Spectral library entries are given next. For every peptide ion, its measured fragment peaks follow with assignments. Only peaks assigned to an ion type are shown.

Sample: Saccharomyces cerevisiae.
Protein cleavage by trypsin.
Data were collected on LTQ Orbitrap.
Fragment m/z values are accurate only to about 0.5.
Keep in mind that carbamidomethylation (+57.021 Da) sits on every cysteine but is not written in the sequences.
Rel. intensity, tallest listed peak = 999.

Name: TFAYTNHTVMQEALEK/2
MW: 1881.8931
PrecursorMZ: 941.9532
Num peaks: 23
389.31 154 y3
460.35 316 y4
680.35 149 b6-18
701.09 178 y12^2
717.38 215 y6
782.46 646 y13^2
818.01 999 y14^2
835.39 311 b7
848.47 680 y7
933.04 232 precursor-18^2
1017.46 306 b9-18
1035.52 373 b9
1048.48 814 y9
1166.51 384 b10
1185.59 893 y10
1281.63 243 y11-18
1294.56 360 b11
1299.61 617 y11
1400.64 624 y12
1423.60 451 b12
1494.65 329 b13
1607.83 504 b14
1736.83 384 b15
Conf.: 99%